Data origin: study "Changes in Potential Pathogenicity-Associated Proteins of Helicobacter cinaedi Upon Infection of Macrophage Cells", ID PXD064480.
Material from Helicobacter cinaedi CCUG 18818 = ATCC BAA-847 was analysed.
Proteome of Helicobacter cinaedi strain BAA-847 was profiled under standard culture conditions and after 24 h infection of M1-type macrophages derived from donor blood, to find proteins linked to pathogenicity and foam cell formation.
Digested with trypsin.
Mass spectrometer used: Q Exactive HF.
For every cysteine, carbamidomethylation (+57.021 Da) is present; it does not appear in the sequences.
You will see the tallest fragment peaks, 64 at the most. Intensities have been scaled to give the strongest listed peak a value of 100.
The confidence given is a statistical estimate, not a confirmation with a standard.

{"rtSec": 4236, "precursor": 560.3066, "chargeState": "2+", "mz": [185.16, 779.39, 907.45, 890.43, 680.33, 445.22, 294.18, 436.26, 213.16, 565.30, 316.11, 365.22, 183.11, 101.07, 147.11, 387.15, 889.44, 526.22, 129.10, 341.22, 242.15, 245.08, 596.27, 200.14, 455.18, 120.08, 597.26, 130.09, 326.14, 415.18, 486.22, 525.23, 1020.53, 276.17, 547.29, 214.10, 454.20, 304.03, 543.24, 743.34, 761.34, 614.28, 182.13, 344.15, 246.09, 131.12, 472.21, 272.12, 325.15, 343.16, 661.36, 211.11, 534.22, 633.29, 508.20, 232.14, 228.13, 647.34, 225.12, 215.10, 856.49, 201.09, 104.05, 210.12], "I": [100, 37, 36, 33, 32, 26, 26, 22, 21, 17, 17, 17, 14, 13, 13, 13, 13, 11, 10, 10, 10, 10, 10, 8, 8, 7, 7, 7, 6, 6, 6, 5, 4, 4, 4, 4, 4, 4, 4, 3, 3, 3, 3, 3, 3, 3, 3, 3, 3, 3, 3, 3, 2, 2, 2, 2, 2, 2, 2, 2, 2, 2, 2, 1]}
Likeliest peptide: VIQVDEAAFK, high
Monoisotopic mass: 1118.5972 Da
Precursor error: +1.3 ppm
Matched intensity: 82%
Backbone bonds with an ion: 9 of 9
Measured neutral mass: 1118.599 Da
Stretches of unproven order: none
Ion assignments: immonium Q 101.07 | immonium F 120.08 | y(1)-H2O 129.10 | y(1)-NH3 130.09 | y(1) 147.11 | a(2) 185.16 | int. QV-CO 200.14 | int. EA 201.09 | b(2) 213.16 | int. VD 215.10 | int. QV 228.13 | int. IQ 242.15 | int. DE 245.08 | int. EAA 272.12 | y(2)-H2O 276.17 | y(2) 294.18 | int. DEA 316.11 | int. VDE-H2O 326.14 | b(3) 341.22 | int. QVD 343.16 | int. VDE 344.15 | y(3) 365.22 | int. DEAA 387.15 | int. VDEA 415.18 | y(4) 436.26 | y(8)-H2O++ 445.22 | int. QVDE 472.21 | y(5)-H2O 547.29 | y(5) 565.30 | y(6) 680.33 | y(7) 779.39 | y(8)-H2O 889.44 | y(8)-NH3 890.43 | y(8) 907.45 | y(9) 1020.53